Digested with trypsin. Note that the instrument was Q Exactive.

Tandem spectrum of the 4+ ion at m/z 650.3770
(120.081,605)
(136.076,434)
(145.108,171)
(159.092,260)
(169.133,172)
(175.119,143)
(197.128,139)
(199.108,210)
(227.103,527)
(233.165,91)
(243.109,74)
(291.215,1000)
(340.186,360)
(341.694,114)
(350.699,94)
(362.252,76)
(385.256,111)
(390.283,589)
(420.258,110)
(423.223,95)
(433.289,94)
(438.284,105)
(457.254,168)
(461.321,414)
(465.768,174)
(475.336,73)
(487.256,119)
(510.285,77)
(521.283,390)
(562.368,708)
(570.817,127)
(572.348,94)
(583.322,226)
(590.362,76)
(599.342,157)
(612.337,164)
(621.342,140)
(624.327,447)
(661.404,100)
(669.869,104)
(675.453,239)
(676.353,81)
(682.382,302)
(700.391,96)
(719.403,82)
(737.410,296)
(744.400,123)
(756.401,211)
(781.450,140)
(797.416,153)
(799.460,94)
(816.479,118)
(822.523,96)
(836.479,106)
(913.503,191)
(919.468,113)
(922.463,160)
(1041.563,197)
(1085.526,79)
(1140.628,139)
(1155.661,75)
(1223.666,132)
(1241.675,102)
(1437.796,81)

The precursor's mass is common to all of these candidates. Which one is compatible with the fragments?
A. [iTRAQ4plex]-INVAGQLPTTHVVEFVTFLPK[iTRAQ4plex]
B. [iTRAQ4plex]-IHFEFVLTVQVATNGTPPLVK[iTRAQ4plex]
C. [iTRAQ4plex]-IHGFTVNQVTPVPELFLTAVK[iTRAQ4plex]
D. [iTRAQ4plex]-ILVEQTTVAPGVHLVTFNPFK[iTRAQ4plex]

C - [iTRAQ4plex]-IHGFTVNQVTPVPELFLTAVK[iTRAQ4plex]. Series b and y, matched ions: 1 for A, 2 for B, 21 for C and 2 for D.

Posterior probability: 99%
Marked peaks:
- 120.08: imm(F)
- 145.11: intact tag
- 169.13: internal PV-CO
- 197.13: internal PV
- 199.11: internal TP
- 227.10: internal PE
- 243.11: internal NQ
- 291.22: y1
- 340.19: internal PEL
- 341.69: b5-H2O^2
- 350.70: b5^2
- 390.28: y2
- 423.22: internal PVPE
- 457.25: b7^2
- 461.32: y3
- 487.26: internal PELF
- 521.28: b8^2
- 562.37: y4
- 570.82: b9^2
- 572.35: y9-H2O^2
- 599.34: b4
- 612.34: b10-H2O^2
- 621.34: b10^2
- 669.87: b11^2
- 675.45: y5
- 682.38: b5-H2O
- 700.39: b5
- 719.40: b12^2
- 781.45: b6-H2O
- 799.46: b6
- 822.52: y6
- 913.50: b7
- 1041.56: b8
- 1140.63: b9
- 1223.67: b10-H2O
- 1241.68: b10
- 1437.80: b12